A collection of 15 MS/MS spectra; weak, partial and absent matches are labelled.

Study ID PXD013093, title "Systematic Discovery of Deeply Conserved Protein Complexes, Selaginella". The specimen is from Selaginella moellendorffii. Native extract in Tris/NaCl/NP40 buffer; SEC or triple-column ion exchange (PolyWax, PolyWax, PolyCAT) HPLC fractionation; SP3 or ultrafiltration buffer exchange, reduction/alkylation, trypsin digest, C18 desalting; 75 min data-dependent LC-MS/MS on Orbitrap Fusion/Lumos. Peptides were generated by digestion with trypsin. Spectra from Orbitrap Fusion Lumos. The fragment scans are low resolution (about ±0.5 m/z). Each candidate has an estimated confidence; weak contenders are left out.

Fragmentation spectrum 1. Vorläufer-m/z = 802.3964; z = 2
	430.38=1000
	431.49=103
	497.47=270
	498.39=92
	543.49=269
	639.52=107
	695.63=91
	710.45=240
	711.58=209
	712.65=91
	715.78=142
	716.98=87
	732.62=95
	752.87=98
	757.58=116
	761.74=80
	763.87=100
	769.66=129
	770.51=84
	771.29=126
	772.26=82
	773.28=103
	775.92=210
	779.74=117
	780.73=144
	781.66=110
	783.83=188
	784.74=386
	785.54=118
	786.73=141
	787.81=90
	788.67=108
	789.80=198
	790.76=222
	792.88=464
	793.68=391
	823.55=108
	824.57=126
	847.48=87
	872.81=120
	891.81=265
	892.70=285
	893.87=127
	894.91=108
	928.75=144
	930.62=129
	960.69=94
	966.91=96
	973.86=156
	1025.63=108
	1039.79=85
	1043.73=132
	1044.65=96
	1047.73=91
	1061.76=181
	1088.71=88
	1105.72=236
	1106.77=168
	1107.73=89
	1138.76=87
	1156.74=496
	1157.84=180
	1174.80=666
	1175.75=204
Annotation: 430.38 (y4+); 543.49 (y5+); 757.58 (y7+); 872.81 (y8+); 973.86 (y9+); 695.63 (y13++); 732.62 (b7+); 847.48 (b8+); 1061.76 (b10+); 1174.80 (b11+); 930.62 (b9-H2O+); 1043.73 (b10-H2O+); 1156.74 (b11-H2O+); 431.49 (y4+ isotope); 1044.65 (b10-H2O+ isotope); 1157.84 (b11-H2O+ isotope); 1175.75 (b11+ isotope)
What it could be:
  TLDDGETDTLIPGTR (prob. 45%)
  TLDDGETDTIIPGTR (prob. 45%)
These differ only by I and L, which have the same mass.

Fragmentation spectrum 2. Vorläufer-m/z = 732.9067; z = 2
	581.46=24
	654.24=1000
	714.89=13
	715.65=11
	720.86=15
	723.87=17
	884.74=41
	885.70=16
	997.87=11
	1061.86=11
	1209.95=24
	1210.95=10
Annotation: 884.74 (y8+); 1209.95 (y11+); 654.24 (y12++); 581.46 (b6+); 885.70 (y8+ isotope); 1210.95 (y11+ isotope)
What it could be:
  SAPPDLPSLLLDAR (prob. 90%)
Calculated monoisotopic mass: 1463.7984 Da

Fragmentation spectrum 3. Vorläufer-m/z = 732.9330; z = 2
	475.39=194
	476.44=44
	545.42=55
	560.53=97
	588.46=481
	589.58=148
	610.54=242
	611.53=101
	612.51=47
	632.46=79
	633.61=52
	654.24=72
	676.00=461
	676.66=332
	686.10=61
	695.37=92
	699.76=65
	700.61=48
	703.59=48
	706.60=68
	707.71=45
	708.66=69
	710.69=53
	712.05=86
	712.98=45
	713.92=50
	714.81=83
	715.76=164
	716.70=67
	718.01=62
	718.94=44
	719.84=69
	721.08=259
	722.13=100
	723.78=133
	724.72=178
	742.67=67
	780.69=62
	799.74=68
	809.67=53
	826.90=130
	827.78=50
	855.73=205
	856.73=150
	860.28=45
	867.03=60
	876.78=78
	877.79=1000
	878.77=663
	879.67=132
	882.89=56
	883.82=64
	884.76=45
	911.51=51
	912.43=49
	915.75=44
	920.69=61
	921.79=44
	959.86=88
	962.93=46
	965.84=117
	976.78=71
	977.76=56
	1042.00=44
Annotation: 610.54 (y6+); 723.78 (y7+); 780.69 (y8+); 877.79 (y9+); 976.78 (y10+); 676.66 (y13++); 588.46 (b5+); 742.67 (b7+); 855.73 (b8+); 706.60 (y7-NH3+); 560.53 (a5+); 589.58 (b5+ isotope); 611.53 (y6+ isotope); 878.77 (y9+ isotope); 977.76 (y10+ isotope)
What it could be:
  IIDFVPGLPPIAGR (prob. 90%)
Calculated monoisotopic mass: 1463.8500 Da

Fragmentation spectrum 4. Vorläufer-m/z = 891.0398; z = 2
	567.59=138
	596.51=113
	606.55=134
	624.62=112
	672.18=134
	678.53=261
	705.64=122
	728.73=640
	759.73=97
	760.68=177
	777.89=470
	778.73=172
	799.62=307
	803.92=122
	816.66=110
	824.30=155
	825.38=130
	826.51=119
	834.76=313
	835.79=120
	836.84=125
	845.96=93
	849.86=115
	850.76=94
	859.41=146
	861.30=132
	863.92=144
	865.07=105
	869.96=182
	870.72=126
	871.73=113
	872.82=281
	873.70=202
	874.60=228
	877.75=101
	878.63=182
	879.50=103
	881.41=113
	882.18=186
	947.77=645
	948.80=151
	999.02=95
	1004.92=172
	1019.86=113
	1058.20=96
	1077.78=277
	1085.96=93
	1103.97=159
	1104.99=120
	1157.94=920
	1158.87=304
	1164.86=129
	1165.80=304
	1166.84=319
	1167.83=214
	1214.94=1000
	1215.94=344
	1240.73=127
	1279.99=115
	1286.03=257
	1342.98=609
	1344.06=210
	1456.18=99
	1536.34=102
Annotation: 678.53 (y6+); 947.77 (y9+); 1157.94 (y11+); 1214.94 (y12+); 1286.03 (y13+); 1342.98 (y14+); 672.18 (y14++); 1456.18 (y15+); 728.73 (y15++); 567.59 (b6+); 624.62 (b7+); 834.76 (b9+); 1004.92 (b11+); 1103.97 (b12+); 606.55 (b7-H2O+); 816.66 (b9-H2O+); 1085.96 (b12-H2O+); 882.18 (parent-H2O++); 835.79 (b9+ isotope); 948.80 (y9+ isotope); 1104.99 (b12+ isotope); 1158.87 (y11+ isotope); 1215.94 (y12+ isotope); 1344.06 (y14+ isotope)
What it could be:
  LLVLGAGPIGLVTM(+15.99)LAAR (prob. 99%)
Calculated monoisotopic mass: 1780.0645 Da

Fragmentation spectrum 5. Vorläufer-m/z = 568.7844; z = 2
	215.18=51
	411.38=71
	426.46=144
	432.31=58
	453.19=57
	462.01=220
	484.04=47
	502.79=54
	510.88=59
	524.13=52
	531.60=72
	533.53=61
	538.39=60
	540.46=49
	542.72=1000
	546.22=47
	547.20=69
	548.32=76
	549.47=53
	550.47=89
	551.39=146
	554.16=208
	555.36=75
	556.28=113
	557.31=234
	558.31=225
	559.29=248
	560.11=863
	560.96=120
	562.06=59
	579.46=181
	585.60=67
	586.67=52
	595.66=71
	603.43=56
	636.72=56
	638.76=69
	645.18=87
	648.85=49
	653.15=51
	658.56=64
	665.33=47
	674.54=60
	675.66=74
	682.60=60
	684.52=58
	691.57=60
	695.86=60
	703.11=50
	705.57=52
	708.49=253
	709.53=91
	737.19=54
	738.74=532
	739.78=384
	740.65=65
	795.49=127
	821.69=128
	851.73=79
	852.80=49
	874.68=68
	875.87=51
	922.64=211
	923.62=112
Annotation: 432.31 (y3+); 579.46 (y4+); 708.49 (y5+); 821.69 (y6+); 922.64 (y7+); 462.01 (y7++); 215.18 (b2+); 705.57 (b6+); 540.46 (b5-H2O+); 560.11 (parent-H2O++); 709.53 (y5+ isotope); 923.62 (y7+ isotope)
What it could be:
  DVTLEFEQR (prob. 99%)
Calculated monoisotopic mass: 1135.5510 Da
Protein match: DAGKc domain-containing protein (SELMODRAFT_153855, D8SAD5)

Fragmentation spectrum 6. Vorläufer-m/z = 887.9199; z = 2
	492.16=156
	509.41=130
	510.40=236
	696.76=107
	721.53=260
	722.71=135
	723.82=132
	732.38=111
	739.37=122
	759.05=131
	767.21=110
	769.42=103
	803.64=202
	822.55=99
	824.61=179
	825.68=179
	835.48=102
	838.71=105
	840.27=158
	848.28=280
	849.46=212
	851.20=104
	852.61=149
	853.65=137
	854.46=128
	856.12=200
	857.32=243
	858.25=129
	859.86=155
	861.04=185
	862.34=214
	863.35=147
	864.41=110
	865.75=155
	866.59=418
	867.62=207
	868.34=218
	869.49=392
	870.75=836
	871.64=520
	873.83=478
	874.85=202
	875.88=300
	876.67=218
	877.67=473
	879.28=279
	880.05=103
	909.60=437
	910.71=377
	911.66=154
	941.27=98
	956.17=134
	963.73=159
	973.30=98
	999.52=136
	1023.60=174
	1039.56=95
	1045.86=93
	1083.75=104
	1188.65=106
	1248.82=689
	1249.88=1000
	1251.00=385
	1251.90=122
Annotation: 721.53 (y7+); 852.61 (y8+); 909.60 (y9+); 1248.82 (y12+); 859.86 (y18++); 866.59 (b10+); 835.48 (y8-NH3+); 509.41 (b7-H2O+); 510.40 (b7-NH3+); 879.28 (parent-H2O++); 722.71 (y7+ isotope); 867.62 (b10+ isotope)
What it could be:
  GLGAGGNPEIGMSAAEESK (prob. 90%)
Calculated monoisotopic mass: 1773.8203 Da
Protein match: Uncharacterized protein (SELMODRAFT_84291, D8R4N5)

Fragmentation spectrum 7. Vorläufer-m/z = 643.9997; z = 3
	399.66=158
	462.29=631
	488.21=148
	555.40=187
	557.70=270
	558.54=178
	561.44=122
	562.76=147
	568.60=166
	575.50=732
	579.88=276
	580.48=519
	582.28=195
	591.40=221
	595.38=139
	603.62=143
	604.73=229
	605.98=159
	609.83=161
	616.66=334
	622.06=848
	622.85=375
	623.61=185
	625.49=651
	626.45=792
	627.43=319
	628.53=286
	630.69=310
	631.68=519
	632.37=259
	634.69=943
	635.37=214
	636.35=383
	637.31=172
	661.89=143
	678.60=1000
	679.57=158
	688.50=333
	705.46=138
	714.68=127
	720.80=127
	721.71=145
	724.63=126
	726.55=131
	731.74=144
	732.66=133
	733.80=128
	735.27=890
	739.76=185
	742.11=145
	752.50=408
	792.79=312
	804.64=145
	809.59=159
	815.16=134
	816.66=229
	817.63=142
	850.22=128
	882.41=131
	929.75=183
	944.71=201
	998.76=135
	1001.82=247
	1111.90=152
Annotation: 462.29 (y4+); 575.50 (y5+); 688.50 (y6+); 816.66 (y7+); 929.75 (y8+); 595.38 (y10++); 1001.82 (b9+); 622.06 (b11++); 678.60 (b12++); 735.27 (b13++); 792.79 (b14++); 850.22 (b15++); 817.63 (y7+ isotope)
What it could be:
  AHGDVFNIFLQILDDGR (prob. 99%)
Calculated monoisotopic mass: 1928.9745 Da

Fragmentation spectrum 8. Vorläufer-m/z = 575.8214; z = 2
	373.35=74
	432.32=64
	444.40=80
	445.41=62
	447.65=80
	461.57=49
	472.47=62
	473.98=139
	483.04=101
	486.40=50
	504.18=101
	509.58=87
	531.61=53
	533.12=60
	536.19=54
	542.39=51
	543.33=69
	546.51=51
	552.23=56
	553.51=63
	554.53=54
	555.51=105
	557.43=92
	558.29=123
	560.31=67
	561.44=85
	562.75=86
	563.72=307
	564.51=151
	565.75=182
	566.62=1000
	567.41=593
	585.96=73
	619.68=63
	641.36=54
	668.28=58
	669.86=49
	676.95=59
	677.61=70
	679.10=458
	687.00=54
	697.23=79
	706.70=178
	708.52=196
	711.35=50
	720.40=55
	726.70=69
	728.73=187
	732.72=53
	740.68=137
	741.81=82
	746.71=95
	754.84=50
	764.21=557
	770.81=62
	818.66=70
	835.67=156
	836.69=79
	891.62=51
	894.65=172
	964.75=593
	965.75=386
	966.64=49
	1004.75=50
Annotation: 373.35 (y3+); 472.47 (y4+); 619.68 (y5+); 706.70 (y6+); 835.67 (y7+); 964.75 (y8+); 483.04 (y8++); 891.62 (b8+); 1004.75 (b9+); 818.66 (y7-NH3+); 566.62 (parent-H2O++); 836.69 (y7+ isotope); 965.75 (y8+ isotope)
What it could be:
  SVEESFVLLK (prob. 99%)
Calculated monoisotopic mass: 1149.6281 Da

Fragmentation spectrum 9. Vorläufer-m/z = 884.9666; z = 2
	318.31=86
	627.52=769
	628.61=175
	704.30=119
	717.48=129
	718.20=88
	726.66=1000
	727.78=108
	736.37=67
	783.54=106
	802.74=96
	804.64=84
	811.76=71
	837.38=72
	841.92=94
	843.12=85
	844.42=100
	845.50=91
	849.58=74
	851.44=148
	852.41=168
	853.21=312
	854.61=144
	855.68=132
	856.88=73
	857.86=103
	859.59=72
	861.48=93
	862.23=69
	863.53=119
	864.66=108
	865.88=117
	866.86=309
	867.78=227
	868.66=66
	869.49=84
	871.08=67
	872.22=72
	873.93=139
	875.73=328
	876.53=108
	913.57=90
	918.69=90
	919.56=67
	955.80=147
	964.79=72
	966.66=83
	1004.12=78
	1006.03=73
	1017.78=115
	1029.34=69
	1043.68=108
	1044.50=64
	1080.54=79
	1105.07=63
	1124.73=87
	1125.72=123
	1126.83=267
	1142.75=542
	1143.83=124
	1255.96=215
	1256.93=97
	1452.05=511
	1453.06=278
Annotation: 627.52 (y5+); 726.66 (y6+); 854.61 (y7+); 955.80 (y8+); 1126.83 (y10+); 1255.96 (y11+); 1452.05 (y13+); 811.76 (y15++); 318.31 (b3+); 1043.68 (b10+); 1142.75 (b11+); 1124.73 (b11-H2O+); 1125.72 (b11-NH3+); 875.73 (parent-H2O++); 628.61 (y5+ isotope); 727.78 (y6+ isotope); 1044.50 (b10+ isotope); 1143.83 (b11+ isotope); 1256.93 (y11+ isotope); 1453.06 (y13+ isotope)
What it could be:
  M(+15.99)GLPVEGNTQVPIIER (prob. 99%)
Calculated monoisotopic mass: 1767.9189 Da

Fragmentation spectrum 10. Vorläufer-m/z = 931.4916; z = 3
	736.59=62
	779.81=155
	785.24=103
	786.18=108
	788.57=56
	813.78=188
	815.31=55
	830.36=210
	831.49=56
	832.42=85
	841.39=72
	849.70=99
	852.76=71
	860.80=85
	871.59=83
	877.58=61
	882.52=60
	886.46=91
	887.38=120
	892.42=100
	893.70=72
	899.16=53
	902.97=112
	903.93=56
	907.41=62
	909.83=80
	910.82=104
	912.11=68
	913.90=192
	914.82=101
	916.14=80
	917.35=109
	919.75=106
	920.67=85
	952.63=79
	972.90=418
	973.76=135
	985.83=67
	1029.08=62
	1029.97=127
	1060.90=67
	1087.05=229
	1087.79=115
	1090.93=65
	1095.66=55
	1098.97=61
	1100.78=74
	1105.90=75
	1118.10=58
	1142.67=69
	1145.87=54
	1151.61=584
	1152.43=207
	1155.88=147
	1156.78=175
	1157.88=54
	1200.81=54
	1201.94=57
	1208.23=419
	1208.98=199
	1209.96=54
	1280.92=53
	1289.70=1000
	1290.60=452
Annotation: 779.81 (y15++); 830.36 (y16++); 886.46 (y17++); 972.90 (y19++); 1029.08 (y20++); 1087.05 (y21++); 1151.61 (y22++); 832.42 (b7-NH3+)
What it could be:
  SQYLEDIATLTGGTVVKDEVGLQLDK (prob. 90%)
Calculated monoisotopic mass: 2791.4491 Da

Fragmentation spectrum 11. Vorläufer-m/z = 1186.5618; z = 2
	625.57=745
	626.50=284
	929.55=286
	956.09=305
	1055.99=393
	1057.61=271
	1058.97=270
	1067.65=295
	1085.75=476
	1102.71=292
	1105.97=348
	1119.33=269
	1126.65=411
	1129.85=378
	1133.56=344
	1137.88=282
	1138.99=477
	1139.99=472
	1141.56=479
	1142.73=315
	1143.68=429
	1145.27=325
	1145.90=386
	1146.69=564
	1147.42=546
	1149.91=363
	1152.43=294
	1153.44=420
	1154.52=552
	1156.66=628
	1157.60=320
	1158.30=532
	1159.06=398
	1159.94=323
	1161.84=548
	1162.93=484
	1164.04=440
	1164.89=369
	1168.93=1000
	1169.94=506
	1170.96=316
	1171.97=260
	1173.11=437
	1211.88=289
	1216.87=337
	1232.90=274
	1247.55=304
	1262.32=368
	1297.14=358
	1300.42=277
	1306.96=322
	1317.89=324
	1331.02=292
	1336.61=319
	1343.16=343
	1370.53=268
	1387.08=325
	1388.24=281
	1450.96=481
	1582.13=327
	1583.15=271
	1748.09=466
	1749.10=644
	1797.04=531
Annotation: 625.57 (y7+); 1216.87 (y12+); 1450.96 (y14+); 1582.13 (y15+); 1085.75 (b10+); 1156.66 (b11+); 1748.09 (b16+); 1067.65 (b10-H2O+); 1057.61 (a10+); 626.50 (y7+ isotope); 1157.60 (b11+ isotope); 1583.15 (y15+ isotope)
What it could be:
  SGTFAIDVMYADM(+15.99)SELPAGVGPK (prob. 85%)
Calculated monoisotopic mass: 2371.1076 Da
Protein match: Uncharacterized protein (SELMODRAFT_109750, D8S696)

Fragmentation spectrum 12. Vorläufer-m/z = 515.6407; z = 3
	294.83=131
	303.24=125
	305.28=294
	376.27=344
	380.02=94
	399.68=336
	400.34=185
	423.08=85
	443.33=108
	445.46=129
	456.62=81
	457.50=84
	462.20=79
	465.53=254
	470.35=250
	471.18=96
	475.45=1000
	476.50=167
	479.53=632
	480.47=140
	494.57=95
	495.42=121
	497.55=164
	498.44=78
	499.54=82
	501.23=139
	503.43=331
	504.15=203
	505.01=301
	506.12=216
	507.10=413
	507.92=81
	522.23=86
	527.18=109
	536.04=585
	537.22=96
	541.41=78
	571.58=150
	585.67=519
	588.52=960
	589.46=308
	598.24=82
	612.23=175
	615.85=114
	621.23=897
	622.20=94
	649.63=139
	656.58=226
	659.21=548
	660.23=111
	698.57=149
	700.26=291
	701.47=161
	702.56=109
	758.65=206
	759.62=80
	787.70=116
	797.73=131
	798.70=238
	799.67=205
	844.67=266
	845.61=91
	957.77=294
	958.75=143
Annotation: 305.28 (y3+); 376.27 (y4+); 475.45 (y5+); 588.52 (y6+); 758.65 (y8+); 380.02 (y8++); 445.46 (y9++); 541.41 (b5+); 656.58 (b6+); 844.67 (b8+); 423.08 (b8++); 957.77 (b9+); 479.53 (b9++); 536.04 (b10++); 585.67 (b11++); 621.23 (b12++); 649.63 (b13++); 700.26 (b14++ or y14-H2O++); 476.50 (y5+ isotope); 589.46 (y6+ isotope); 759.62 (y8+ isotope); 845.61 (b8+ isotope); 958.75 (b9+ isotope)
What it could be:
  KVVTLDMGLLVAGTK (prob. 99%)
Calculated monoisotopic mass: 1543.9008 Da

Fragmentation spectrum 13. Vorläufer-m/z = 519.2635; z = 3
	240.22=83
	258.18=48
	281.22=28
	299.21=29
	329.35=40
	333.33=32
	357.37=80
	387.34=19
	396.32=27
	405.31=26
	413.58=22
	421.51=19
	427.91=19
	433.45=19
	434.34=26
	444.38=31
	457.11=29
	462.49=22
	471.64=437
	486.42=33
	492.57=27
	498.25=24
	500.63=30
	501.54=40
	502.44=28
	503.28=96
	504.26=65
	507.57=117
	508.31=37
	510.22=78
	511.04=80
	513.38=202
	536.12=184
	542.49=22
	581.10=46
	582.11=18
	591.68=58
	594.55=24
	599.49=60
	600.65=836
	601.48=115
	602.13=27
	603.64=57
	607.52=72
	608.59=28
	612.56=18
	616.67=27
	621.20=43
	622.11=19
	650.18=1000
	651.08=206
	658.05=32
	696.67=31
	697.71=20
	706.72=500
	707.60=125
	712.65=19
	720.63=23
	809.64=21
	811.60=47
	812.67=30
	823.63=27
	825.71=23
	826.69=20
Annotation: 333.33 (y2+); 462.49 (y3+); 599.49 (y4+); 536.12 (y9++); 600.65 (y10++); 650.18 (y11++); 706.72 (y12++); 471.64 (y12+++); 258.18 (b3+); 357.37 (b4+); 486.42 (b5+); 444.38 (y3-H2O+); 240.22 (b3-H2O+); 513.38 (parent-H2O+++)
What it could be:
  GSLVESEAAIHEWK (prob. 99%)
Calculated monoisotopic mass: 1554.7678 Da

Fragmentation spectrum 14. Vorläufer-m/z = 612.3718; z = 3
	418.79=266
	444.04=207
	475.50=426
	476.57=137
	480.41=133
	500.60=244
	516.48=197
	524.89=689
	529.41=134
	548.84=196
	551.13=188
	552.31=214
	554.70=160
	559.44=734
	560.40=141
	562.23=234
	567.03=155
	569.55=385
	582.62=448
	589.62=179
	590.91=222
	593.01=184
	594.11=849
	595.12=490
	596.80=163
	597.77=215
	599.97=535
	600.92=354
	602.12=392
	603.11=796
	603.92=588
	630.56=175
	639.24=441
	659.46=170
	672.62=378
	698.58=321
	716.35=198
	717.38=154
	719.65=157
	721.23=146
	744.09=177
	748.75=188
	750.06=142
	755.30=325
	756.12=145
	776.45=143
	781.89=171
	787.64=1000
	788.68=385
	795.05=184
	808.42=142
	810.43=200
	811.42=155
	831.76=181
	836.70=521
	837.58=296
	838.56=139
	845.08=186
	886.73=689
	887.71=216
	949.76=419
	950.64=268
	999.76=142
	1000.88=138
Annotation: 559.44 (y5+); 672.62 (y6+); 787.64 (y7+); 886.73 (y8+); 444.04 (y8++); 999.76 (y9+); 500.60 (y9++); 569.55 (b5+); 836.70 (b8+); 949.76 (b9+); 475.50 (b9++); 524.89 (b10++); 582.62 (b11++); 639.24 (b12++); 845.08 (b16++ or y16-H2O++); 560.40 (y5+ isotope); 788.68 (y7+ isotope); 837.58 (b8+ isotope); 887.71 (y8+ isotope); 950.64 (b9+ isotope)
What it could be:
  KNVNLPGIIVDLPTITK (prob. 90%)
Calculated monoisotopic mass: 1834.0928 Da
Protein match: Pyruvate kinase (SELMODRAFT_139314, D8QPS6)

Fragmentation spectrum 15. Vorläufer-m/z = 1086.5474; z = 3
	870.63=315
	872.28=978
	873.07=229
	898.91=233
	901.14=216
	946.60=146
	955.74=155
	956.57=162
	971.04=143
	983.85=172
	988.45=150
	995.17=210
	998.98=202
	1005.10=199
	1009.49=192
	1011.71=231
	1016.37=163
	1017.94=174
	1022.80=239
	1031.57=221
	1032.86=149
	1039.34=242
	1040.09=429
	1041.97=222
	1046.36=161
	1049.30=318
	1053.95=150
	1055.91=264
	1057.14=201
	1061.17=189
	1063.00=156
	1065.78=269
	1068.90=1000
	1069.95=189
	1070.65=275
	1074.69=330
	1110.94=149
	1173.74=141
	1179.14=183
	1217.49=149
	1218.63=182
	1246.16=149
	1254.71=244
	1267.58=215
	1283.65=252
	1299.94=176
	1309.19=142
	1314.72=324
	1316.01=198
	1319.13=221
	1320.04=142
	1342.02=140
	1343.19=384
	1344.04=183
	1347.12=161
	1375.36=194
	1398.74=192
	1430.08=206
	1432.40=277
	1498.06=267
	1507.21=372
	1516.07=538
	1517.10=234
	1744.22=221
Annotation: 870.63 (y8+); 983.85 (y9+); 1343.19 (y12+); 1430.08 (y13+); 872.28 (y16++); 1375.36 (y25++); 1432.40 (y26++); 1049.30 (y29+++); 1022.80 (b10+); 1516.07 (b14+); 1507.21 (b28++); 1498.06 (b28-H2O++ or b14-H2O+); 1344.04 (y12+ isotope); 1517.10 (b14+ isotope)
What it could be:
  IPLANLEASLQSYDPSESPFDIHSVSVDVK (prob. 90%)
Calculated monoisotopic mass: 3256.6140 Da